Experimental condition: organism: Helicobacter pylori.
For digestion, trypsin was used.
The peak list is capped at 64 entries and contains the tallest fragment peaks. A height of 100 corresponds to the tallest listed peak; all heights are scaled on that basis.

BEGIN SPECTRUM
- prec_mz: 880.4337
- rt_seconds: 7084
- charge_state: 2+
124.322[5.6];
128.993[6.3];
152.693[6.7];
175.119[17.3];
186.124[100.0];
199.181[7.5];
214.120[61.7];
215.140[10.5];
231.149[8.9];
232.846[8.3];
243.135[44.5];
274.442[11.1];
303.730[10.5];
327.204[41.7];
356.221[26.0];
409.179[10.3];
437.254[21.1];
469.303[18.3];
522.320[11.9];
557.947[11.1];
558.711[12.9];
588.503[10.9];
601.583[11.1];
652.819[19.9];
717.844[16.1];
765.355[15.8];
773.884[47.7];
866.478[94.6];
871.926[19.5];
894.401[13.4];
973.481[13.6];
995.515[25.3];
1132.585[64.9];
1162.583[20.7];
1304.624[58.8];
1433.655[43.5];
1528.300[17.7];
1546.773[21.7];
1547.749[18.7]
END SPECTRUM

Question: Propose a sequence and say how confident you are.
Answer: NVIEGDHEGSLTAYVR
Conf.: high, 99%

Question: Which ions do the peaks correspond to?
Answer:
- y1, 175.119
- a2, 186.124
- b2, 214.120
- int. LT, 215.140
- int. IE, 243.135
- b3, 327.204
- y3, 437.254
- y12(2+), 652.819
- b7, 765.355
- y14(2+), 773.884
- y8, 866.478
- precursor-NH3(2+), 871.926
- b8, 894.401
- y9, 995.515
- y10, 1132.585
- y12, 1304.624
- y13, 1433.655
- y14, 1546.773

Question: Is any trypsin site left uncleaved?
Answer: Count: 0.